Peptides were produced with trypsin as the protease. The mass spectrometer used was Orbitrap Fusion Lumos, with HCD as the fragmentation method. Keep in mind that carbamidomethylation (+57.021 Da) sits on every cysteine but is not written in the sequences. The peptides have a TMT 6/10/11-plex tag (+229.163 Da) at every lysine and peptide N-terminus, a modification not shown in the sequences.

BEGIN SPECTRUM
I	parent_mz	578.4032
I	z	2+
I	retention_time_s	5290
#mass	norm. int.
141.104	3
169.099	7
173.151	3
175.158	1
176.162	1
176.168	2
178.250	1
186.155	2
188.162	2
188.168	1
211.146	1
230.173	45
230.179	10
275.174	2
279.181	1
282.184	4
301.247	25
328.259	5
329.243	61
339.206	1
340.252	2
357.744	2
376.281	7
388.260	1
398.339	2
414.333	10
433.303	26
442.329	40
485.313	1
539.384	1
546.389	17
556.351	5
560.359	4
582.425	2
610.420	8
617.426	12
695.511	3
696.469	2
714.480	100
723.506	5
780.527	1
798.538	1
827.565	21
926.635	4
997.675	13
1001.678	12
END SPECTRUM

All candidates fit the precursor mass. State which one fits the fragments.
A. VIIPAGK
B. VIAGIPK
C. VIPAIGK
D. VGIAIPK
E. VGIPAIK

Candidate C: VIPAIGK. b and y ion matches: 9 for A, 7 for B, 13 for C, 4 for D and 4 for E.

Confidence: very high
Interpreted peaks: 376.281 y1 | 433.303 y2 | 546.389 y3 | 617.426 y4 | 714.480 y5 | 357.744 y5 2+ | 827.565 y6 | 329.243 b1 | 442.329 b2 | 539.384 b3 | 610.420 b4 | 723.506 b5 | 780.527 b6 | 301.247 a1 | 414.333 a2 | 582.425 a4 | 695.511 a5 | 141.104 internal PA-CO | 169.099 internal PA | 211.146 internal IP | 282.184 internal IPA | 339.206 internal PAIG | 230.173 tag ion